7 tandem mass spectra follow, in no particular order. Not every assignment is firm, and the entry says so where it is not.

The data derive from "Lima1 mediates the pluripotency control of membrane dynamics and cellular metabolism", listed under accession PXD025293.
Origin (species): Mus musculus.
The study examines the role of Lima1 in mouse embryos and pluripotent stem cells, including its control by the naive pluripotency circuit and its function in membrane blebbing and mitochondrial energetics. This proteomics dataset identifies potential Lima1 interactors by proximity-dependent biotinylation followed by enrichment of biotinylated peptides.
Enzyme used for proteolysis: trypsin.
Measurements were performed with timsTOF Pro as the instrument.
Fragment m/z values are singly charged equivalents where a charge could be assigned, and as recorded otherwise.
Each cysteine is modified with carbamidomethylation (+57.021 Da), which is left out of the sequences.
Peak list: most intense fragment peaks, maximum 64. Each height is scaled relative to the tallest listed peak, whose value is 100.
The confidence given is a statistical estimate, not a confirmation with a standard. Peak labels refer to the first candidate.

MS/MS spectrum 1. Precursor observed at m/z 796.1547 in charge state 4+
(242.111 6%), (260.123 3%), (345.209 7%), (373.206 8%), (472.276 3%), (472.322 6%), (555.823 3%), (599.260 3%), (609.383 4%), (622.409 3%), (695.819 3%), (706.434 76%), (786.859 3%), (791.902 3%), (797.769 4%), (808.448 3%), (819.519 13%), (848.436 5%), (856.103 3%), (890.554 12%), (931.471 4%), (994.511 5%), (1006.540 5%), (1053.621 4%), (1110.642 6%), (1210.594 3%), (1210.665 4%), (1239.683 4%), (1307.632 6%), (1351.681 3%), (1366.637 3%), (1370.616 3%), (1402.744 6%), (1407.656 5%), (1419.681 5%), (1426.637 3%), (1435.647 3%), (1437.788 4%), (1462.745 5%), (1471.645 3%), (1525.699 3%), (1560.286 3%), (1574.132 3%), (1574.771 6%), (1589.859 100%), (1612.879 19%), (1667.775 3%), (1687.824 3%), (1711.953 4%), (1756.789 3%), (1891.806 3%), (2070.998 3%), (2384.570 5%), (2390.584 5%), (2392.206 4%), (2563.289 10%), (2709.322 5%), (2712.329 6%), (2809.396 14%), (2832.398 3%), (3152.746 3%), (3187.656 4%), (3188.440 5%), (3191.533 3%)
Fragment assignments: 242.111 = b3-H2O | 260.123 = b3 | 345.209 = y6-NH3++ | 373.206 = b4 | 472.276 = b5 | 472.322 = y4 | 555.823 = y10++ | 609.383 = y5 | 706.434 = y6 | 791.902 = prec-NH3++++ | 819.519 = y7 | 890.554 = y8 | 1053.621 = y9 | 1110.642 = y10 | 1239.683 = y11 | 1402.744 = y12 | 1612.879 = y14 | 1711.953 = y15 | 2563.289 = y24 | 2809.396 = y26
Best candidate: TTGIVM(+15.99)DSGDGVT(-18.01)HTVPIYEGYALPHAILR (prob. 0.20) or TTGIVM(+15.99)DSGDGVTHT(-18.01)VPIYEGYALPHAILR (prob. 0.20) or TTGIVM(+15.99)DS(-18.01)GDGVTHTVPIYEGYALPHAILR (prob. 0.15) or TTGIVM(+15.99)DSGD(-18.01)GVTHTVPIYEGYALPHAILR (prob. 0.15)

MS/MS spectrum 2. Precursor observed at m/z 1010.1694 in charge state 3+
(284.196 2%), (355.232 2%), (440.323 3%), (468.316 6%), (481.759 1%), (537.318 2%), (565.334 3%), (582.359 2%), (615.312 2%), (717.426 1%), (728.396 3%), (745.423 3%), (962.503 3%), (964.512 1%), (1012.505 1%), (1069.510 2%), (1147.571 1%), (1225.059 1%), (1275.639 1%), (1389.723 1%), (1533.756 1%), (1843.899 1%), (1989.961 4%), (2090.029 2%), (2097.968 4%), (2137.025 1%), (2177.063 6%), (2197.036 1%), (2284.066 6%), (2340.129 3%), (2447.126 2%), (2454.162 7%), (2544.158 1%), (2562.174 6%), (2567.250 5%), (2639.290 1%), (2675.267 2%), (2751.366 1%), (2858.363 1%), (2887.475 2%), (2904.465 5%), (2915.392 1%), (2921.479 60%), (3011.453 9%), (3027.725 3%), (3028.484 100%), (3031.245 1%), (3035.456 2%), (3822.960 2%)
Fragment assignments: 284.196 = b3 | 355.232 = b4 | 440.323 = a5 | 468.316 = b5 | 565.334 = b6-NH3 | 582.359 = b6 | 717.426 = a7 | 728.396 = b7-NH3 | 745.423 = b7 | 1069.510 = y9 | 1533.756 = b13 | 2097.968 = y17 | 2197.036 = y18 | 2284.066 = y19 | 2447.126 = y20 | 2544.158 = b22-NH3 | 2858.363 = y24 | 2915.392 = y25 | 3028.484 = prec
Best candidate: LGLALNYSVFYYEIQNAP(+15.99)EQACHLAK (prob. 0.30) or LGLALNYSVFYYEIQNAPEQACH(+15.99)LAK (prob. 0.05)

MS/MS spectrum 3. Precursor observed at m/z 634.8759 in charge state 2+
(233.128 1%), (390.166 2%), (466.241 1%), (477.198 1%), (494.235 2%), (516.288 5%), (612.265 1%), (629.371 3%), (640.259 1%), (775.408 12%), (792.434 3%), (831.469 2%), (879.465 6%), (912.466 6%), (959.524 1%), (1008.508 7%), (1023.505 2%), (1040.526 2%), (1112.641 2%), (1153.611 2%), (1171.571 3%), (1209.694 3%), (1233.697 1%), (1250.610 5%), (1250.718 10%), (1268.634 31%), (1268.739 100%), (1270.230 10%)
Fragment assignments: 831.469 = y8 | 1112.641 = y11 | 1268.739 = prec
Best candidate: RPAINVGLSVSR (prob. 0.60)

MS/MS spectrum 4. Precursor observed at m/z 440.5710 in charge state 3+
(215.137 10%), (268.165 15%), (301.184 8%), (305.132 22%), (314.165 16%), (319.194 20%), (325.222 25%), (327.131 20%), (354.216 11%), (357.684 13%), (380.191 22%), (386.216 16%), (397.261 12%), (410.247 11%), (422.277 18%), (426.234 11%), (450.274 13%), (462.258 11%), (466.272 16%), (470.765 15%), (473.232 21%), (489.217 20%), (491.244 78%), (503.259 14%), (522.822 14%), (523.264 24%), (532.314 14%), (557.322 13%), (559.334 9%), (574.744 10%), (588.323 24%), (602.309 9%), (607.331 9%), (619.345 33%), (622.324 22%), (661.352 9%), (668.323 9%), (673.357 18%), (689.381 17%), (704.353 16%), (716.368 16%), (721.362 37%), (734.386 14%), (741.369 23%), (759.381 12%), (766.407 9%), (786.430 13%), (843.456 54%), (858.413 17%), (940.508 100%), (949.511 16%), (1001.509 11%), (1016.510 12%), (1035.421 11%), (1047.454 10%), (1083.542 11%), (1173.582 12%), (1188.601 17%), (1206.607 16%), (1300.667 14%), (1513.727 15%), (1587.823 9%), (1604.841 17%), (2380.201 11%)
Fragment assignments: 215.137 = a2 | 268.165 = int PGL | 301.184 = y3-H2O | 319.194 = y3 | 380.191 = b3 | 470.765 = y10++ | 473.232 = y5-H2O | 491.244 = y5 | 673.357 = y7 | 716.368 = b7 | 786.430 = y8 | 843.456 = y9 | 940.508 = y10 | 1001.509 = b10 | 1173.582 = b12 | 1188.601 = y12-H2O | 1206.607 = y12
Best candidate: IEHPGLS(-18.01)IGDTAK (prob. 0.65) or IEHPGLSIGD(-18.01)TAK (prob. 0.10)

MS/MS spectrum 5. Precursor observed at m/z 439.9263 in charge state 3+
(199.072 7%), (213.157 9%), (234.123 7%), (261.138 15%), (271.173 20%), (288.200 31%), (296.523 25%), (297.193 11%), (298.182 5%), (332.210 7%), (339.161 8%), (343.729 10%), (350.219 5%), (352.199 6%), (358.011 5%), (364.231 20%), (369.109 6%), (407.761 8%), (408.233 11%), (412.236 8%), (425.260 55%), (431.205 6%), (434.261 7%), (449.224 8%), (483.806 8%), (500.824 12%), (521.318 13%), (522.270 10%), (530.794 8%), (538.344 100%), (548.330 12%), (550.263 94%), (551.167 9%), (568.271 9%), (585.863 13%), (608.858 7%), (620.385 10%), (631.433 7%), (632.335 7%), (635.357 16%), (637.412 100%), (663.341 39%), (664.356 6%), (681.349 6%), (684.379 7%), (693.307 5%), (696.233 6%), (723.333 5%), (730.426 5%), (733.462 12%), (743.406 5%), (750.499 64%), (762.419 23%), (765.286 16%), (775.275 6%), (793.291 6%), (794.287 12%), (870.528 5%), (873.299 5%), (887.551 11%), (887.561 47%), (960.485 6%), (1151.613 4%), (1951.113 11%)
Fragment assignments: 199.072 = b2-H2O | 213.157 = int LV | 271.173 = y2-NH3 | 288.200 = y2 | 350.219 = int HLV | 352.199 = int TLH | 364.231 = int LHL | 408.233 = y3-NH3 | 425.260 = y3 | 431.205 = b4 | 500.824 = y8++ | 521.318 = y4-NH3 | 538.344 = y4 | 550.263 = b5-H2O | 568.271 = b5 | 585.863 = y10-H2O++ | 620.385 = y5-NH3 | 637.412 = y5 | 663.341 = b6-H2O | 681.349 = b6 | 733.462 = y6-NH3 | 750.499 = y6 | 762.419 = b7-H2O | 870.528 = y7-NH3 | 887.561 = y7
Best candidate: ESTLHLVLHLR (prob. 0.75)

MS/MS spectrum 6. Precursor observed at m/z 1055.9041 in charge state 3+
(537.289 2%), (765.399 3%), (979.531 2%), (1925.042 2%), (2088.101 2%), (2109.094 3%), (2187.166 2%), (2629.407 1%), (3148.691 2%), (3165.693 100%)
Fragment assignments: 537.289 = y5 | 765.399 = y7 | 979.531 = y9 | 1925.042 = b16 | 2088.101 = b17 | 2187.166 = b18 | 2629.407 = b22 | 3165.693 = prec
Best candidate: GITIDISLWK(+42.05)FETSKYYVTIIDAPGHR (prob. 0.15) or GITIDISLWKFETSK(+42.05)YYVTIIDAPGHR (prob. 0.15)

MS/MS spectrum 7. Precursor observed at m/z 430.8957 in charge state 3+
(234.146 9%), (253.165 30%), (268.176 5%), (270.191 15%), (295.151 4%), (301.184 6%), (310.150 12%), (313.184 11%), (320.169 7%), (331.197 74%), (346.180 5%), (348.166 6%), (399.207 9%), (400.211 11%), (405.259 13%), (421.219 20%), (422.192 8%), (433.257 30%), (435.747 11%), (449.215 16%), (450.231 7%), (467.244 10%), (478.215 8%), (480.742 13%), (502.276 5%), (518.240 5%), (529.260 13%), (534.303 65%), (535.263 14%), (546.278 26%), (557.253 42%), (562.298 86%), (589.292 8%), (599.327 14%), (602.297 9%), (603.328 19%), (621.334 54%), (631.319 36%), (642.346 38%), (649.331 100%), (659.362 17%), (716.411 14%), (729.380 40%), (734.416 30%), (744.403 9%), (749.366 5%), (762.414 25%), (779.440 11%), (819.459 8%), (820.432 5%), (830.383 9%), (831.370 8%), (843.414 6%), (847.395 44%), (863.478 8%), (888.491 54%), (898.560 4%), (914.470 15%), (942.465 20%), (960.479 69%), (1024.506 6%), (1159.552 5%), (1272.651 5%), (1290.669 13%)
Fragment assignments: 234.146 = y2 | 253.165 = b2-NH3 | 270.191 = b2 | 313.184 = y3-H2O | 320.169 = int RY | 331.197 = y3 | 405.259 = a3 | 433.257 = b3 | 449.215 = int RYE | 480.742 = b8++ | 529.260 = y5 | 534.303 = a4 | 562.298 = b4 | 589.292 = y10++ | 621.334 = a5 | 631.319 = b5-H2O | 642.346 = y6 | 649.331 = b5 | 729.380 = y7 | 734.416 = a6 | 744.403 = b6-H2O | 762.414 = b6 | 942.465 = b8-H2O | 960.479 = b8 | 1290.669 = prec
Best candidate: IRYESLT(-18.01)DPSK (prob. 0.50) or IRYESLTD(-18.01)PSK (prob. 0.40)